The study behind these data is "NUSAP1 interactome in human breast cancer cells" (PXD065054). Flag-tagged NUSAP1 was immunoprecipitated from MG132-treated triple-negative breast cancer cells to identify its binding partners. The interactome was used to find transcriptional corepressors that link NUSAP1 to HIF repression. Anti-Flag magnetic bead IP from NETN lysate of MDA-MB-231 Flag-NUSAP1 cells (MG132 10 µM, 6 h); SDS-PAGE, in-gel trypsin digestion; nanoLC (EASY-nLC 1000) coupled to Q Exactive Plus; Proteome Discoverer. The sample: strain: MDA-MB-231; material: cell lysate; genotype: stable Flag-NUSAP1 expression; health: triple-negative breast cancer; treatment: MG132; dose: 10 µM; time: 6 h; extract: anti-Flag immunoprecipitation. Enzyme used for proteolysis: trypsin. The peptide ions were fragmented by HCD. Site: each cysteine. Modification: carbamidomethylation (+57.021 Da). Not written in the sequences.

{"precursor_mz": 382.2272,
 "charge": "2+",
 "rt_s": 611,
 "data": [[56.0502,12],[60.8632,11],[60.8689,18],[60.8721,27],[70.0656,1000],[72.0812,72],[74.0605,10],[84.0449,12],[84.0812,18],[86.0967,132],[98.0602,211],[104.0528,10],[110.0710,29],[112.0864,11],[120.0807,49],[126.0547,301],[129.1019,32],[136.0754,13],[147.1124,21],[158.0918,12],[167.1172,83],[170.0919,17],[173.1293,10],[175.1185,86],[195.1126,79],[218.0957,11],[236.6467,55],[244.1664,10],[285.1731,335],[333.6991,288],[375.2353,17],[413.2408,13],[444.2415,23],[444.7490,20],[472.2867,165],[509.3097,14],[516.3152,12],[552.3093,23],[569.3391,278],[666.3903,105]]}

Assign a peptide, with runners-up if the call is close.
PPPPTVR - confident

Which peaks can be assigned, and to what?
- P immonium, 70.0656
- V immonium, 72.0812
- T immonium, 74.0605
- R-NH3 immonium, 112.0864
- y1-NH3, 158.0918
- a2, 167.1172
- y1, 175.1185
- b2, 195.1126
- y4 2+, 236.6467
- y5 2+, 285.1731
- y6 2+, 333.6991
- y3, 375.2353
- y4, 472.2867
- y5-NH3, 552.3093
- y5, 569.3391
- y6, 666.3903

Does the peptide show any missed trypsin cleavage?
Zero.

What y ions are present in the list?
y1, y3, y4, y5 and y6.